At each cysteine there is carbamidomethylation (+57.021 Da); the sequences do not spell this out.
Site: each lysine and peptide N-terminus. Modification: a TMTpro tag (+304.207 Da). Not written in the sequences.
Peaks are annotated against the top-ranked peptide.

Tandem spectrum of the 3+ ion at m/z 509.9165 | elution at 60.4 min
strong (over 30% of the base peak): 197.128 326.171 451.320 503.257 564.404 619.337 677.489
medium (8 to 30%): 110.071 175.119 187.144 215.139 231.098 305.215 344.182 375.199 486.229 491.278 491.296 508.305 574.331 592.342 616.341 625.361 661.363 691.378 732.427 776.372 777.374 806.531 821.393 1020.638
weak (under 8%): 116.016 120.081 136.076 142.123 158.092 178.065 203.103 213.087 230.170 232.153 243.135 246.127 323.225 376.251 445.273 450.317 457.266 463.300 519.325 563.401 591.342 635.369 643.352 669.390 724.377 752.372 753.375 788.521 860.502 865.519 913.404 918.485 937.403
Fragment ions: 175.119 -> y1+, 375.199 -> y3+, 503.257 -> y4+, 616.341 -> y5+, 776.372 -> y6+, 491.296 -> b1+, 592.342 -> b2+, 752.372 -> b3+, 158.092 -> y1-NH3+, 486.229 -> y4-NH3+, 574.331 -> b2-H2O+, 463.300 -> a1+, 724.377 -> a3+, 305.215 -> whole tag
Top candidate: WTCCLQAER (0.99)
PTMs: only the fixed ones
Formula: C58[13C]7H103N17[15N]2O19S2
Calculated monoisotopic mass: 1526.7295 Da
Mass error: -1.2 ppm
Share of listed intensity explained: 22%
Bonds covered: 7 of 8
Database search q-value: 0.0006
From protein: RAS protein activator like 1 (Rasal1, D3ZHY9)
Residues: 691-699
Organism: Rattus norvegicus
Observed mass: 1526.728 Da
Order taken from the database: A7-E8

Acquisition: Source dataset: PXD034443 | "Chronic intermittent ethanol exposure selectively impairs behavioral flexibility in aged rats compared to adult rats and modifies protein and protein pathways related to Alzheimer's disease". The sample was taken from Rattus norvegicus. Recorded for this sample: material: hippocampus; time: young adult (8 weeks old at start); tmt mix: ethanol gavage and water gavage rats; fraction: 4. Enzyme: trypsin. The data come from Q Exactive HF.